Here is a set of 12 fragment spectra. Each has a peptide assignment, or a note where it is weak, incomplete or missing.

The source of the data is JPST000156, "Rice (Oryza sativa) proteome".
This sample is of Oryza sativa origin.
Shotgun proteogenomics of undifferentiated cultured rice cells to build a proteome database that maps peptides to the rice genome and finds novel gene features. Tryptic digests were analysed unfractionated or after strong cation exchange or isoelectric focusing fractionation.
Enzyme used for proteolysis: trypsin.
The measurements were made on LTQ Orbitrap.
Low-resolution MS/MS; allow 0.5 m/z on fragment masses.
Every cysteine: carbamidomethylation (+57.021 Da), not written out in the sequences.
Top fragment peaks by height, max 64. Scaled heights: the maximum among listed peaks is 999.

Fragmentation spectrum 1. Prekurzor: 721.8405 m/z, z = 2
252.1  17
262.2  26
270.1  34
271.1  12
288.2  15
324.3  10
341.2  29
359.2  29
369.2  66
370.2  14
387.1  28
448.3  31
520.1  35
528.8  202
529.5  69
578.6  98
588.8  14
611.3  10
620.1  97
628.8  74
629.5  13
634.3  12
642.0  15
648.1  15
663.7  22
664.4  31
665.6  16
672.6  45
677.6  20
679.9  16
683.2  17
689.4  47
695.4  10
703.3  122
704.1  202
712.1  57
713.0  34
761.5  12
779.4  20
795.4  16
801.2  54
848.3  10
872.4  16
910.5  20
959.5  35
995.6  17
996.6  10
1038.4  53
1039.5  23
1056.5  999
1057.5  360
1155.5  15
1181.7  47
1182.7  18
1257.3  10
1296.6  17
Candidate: VSTVPSAHSEGEDK (secure)
Fragment annotation: 262.2: y2; 270.1: b3-H2O; 359.2: a4; 369.2: b4-H2O; 370.2: b4-H2O iso1; 387.1: b4; 448.3: y4; 528.8: y10++; 578.6: y11++; 620.1: y12-H2O++; 628.8: y12++; 664.4: y6; 665.6: y6 iso1; 672.6: y13++; 801.2: y7; 959.5: y9; 1038.4: y10-H2O; 1056.5: y10; 1057.5: y10 iso1; 1181.7: b12; 1182.7: b12 iso1

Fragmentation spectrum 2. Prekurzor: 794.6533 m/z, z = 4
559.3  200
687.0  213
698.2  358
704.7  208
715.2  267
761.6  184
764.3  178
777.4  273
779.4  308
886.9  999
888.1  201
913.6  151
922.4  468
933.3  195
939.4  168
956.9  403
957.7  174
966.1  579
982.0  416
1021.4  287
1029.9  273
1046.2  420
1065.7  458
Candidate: LTEEEIAFIAQSATNYINLAQVHAAENSK (probable)
Fragment annotation: 559.3: b10++; 715.2: b6; 779.4: y14++; 886.9: y16++; 913.6: y17-H2O++; 922.4: y17++; 933.3: b8; 966.1: y18++; 1029.9: y19++; 1065.7: y20++

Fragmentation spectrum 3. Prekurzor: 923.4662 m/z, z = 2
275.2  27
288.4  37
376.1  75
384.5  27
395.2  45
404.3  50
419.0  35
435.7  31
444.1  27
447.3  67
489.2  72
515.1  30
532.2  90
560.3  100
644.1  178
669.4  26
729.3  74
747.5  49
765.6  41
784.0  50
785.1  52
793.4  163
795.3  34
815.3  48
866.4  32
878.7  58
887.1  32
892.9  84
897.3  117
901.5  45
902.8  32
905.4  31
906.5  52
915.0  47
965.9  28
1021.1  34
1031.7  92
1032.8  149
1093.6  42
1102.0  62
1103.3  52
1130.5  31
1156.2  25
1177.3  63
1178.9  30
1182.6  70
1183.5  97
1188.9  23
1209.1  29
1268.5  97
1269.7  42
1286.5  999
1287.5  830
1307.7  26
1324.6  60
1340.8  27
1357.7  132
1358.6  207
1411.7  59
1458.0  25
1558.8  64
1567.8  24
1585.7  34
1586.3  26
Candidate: IFEVAPSASQM(ox)FSFLR (secure)
Fragment annotation: 489.2: b4; 532.2: a5; 560.3: b5; 644.1: y11++; 669.4: y5; 793.4: y14++; 815.3: b8; 1031.7: y8; 1268.5: y11-H2O; 1286.5: y11; 1287.5: y11 iso1; 1307.7: b12-NH3; 1324.6: b12; 1340.8: y12-NH3; 1357.7: y12; 1411.7: b13; 1558.8: b14; 1567.8: y14-H2O; 1585.7: y14

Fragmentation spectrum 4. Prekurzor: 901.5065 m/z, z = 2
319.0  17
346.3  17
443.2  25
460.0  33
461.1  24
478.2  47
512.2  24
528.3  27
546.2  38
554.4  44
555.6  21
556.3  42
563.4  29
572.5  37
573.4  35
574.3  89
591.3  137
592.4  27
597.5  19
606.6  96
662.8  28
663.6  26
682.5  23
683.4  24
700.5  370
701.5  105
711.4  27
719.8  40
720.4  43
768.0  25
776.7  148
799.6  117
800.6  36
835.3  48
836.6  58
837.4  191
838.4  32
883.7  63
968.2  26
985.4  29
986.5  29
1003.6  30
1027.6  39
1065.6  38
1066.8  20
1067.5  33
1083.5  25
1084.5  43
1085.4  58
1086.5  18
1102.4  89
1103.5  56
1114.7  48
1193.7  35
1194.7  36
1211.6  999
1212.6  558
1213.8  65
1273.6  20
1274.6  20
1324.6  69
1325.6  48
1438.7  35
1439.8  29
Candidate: SYLNLPSEVVPNTLKK (secure)
Fragment annotation: 346.3: b3-H2O; 478.2: b4; 563.4: a5; 574.3: b5-NH3; 591.3: b5; 592.4: b5 iso1; 606.6: y11++; 682.5: y6-H2O; 683.4: y6-NH3; 700.5: y6; 701.5: y6 iso1; 776.7: y14++; 799.6: y7; 800.6: y7 iso1; 985.4: b9-H2O; 1003.6: b9; 1027.6: y9; 1084.5: b10-H2O; 1114.7: y10; 1193.7: y11-H2O; 1194.7: y11-NH3; 1211.6: y11; 1212.6: y11 iso1

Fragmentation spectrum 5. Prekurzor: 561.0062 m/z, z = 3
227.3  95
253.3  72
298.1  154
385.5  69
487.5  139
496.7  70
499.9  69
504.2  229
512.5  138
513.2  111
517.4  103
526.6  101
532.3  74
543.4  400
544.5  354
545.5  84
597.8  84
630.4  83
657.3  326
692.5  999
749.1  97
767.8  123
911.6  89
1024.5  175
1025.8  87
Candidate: AIIPFPSNALLGINLK (probable)
Fragment annotation: 298.1: b3; 487.5: y4; 597.8: b12++; 657.3: y6; 692.5: y13++; 749.1: y14++; 767.8: b15++; 911.6: b9; 1024.5: b10

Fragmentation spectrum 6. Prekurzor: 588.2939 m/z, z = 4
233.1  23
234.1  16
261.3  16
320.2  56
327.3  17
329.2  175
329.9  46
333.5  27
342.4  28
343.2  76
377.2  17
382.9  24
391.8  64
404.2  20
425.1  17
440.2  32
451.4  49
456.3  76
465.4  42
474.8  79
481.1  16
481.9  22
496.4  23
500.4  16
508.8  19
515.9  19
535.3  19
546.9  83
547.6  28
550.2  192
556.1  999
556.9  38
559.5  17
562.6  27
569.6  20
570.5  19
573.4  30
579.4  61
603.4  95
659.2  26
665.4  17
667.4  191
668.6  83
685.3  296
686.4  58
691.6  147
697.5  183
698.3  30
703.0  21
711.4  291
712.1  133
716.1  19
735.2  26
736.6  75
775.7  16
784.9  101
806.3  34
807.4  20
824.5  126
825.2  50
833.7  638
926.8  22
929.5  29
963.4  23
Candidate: FITHSVPFSEINTAFDLM(ox)HK (secure)
Fragment annotation: 233.1: a2; 343.2: b6++; 391.8: b7++; 465.4: b8++; 546.9: y9++; 556.1: y14+++; 573.4: b10++; 603.4: y10++; 667.4: b6-H2O; 668.6: b6-H2O iso1; 685.3: b6; 686.4: b6 iso1; 697.5: y18+++; 711.4: y12++; 784.9: y13++; 806.3: y6; 807.4: y6 iso1; 824.5: y14-H2O++; 833.7: y14++; 929.5: b8

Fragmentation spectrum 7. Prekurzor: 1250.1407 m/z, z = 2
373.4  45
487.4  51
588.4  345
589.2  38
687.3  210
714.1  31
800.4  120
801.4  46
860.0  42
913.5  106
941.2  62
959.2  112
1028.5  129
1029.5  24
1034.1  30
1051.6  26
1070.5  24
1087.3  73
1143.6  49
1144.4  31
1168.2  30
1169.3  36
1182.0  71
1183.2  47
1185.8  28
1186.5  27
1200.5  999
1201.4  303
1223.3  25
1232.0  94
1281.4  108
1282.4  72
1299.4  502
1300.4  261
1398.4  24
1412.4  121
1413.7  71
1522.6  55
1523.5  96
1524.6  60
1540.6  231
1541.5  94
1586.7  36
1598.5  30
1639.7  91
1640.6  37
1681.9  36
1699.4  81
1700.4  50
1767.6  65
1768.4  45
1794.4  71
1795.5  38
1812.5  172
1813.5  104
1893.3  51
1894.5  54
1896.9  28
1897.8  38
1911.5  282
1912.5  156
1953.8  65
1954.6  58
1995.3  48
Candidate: MTAEIGEQVQIVGDDLLVTNPTR (secure)
Fragment annotation: 588.4: y5; 589.2: y5 iso1; 687.3: y6; 714.1: b7-H2O; 800.4: y7; 801.4: y7 iso1; 860.0: b8; 913.5: y8; 941.2: b9-H2O; 959.2: b9; 1028.5: y9; 1029.5: y9 iso1; 1034.1: y19++; 1070.5: b10-NH3; 1087.3: b10; 1143.6: y10; 1144.4: y10 iso1; 1200.5: y11; 1201.4: y11 iso1; 1281.4: b12-H2O or y12-H2O; 1299.4: y12; 1300.4: y12 iso1; 1412.4: y13; 1522.6: y14-H2O; 1523.5: y14-NH3; 1524.6: y14-NH3 iso1; 1540.6: y14; 1541.5: y14 iso1; 1586.7: b15; 1639.7: y15; 1640.6: y15 iso1; 1699.4: b16; 1700.4: b16 iso1; 1767.6: y16; 1768.4: y16 iso1; 1812.5: b17; 1813.5: b17 iso1; 1896.9: y17; 1897.8: y17 iso1; 1953.8: y18; 1954.6: y18 iso1

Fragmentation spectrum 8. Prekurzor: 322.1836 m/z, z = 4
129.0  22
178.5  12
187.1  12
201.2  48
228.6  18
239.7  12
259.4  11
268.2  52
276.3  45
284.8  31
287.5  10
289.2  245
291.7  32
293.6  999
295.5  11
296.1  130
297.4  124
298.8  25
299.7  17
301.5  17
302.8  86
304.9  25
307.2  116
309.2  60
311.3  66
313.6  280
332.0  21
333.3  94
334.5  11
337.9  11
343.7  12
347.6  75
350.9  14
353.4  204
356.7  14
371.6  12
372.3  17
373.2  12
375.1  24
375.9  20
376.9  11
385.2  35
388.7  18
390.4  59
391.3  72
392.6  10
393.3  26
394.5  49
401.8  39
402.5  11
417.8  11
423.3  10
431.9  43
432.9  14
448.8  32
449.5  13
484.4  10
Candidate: DLRVHFKNTR (secure)
Fragment annotation: 201.2: a2; 276.3: y2; 293.6: b7-H2O+++; 311.3: b5++; 333.3: y5++; 353.4: y8+++; 390.4: y3; 401.8: y6++

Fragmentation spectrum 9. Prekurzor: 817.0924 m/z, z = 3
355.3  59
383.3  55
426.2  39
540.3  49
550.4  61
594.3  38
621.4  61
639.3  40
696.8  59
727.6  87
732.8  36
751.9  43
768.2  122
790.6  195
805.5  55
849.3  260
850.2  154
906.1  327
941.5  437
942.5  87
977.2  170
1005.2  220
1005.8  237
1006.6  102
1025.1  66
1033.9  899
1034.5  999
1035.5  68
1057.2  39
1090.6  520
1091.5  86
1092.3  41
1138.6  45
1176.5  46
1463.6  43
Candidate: VGLLGGAAIYAAFNSLYNVEGGHR (probable)
Fragment annotation: 355.3: a4; 383.3: b4; 426.2: y4; 540.3: a7; 550.4: b7-H2O; 621.4: b8-H2O; 639.3: b8; 696.8: y12++; 727.6: y21+++; 732.8: y13++; 768.2: y14++ or y7; 849.3: y15++; 906.1: y16++; 941.5: y17++; 977.2: y18++; 1005.8: y19++; 1025.1: y20-H2O++; 1034.5: y20++; 1090.6: y21++; 1463.6: y13

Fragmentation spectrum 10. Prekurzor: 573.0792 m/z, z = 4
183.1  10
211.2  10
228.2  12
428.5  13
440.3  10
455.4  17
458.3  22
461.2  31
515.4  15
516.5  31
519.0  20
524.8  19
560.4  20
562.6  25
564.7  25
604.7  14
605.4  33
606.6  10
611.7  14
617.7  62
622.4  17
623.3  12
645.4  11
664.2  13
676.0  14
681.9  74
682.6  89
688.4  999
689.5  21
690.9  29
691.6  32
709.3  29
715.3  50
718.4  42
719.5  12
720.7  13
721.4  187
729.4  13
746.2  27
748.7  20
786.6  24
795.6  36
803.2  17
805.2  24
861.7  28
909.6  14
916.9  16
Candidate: KVPDKLLDHTSVTHLFPITK (secure)
Fragment annotation: 458.3: y4; 605.4: y5; 606.6: y5 iso1; 688.4: y18+++; 690.9: y12++; 718.4: y6; 719.5: y6 iso1; 721.4: y19+++; 786.6: b14++; 805.2: y14++; 861.7: y15++

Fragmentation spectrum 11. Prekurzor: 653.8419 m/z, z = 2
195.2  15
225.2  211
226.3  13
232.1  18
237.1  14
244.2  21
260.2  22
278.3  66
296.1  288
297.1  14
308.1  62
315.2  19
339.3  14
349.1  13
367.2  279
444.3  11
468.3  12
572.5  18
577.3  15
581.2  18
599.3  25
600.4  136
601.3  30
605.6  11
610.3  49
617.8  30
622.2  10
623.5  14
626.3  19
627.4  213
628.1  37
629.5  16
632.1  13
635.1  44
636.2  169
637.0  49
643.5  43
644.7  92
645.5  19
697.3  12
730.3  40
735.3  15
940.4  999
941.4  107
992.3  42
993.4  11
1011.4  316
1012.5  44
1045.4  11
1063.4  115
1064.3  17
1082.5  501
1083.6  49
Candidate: SHAAPLSAQEAPK (secure)
Fragment annotation: 225.2: b2; 244.2: y2; 296.1: b3; 367.2: b4; 610.3: y12++; 636.2: a7; 643.5: y6; 644.7: precursor-H2O++; 730.3: y7; 940.4: y9; 941.4: y9 iso1; 992.3: b10; 1011.4: y10; 1012.5: y10 iso1; 1063.4: b11; 1064.3: b11 iso1; 1082.5: y11; 1083.6: y11 iso1

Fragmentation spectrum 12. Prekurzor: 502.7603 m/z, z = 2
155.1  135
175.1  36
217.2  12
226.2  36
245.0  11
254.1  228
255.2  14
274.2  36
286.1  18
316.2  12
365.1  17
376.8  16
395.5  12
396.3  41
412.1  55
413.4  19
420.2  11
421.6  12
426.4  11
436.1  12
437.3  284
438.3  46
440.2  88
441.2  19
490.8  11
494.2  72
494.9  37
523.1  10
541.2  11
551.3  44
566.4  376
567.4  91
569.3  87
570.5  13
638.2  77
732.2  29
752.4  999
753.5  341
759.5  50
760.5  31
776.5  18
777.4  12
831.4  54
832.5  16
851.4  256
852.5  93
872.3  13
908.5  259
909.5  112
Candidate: unknown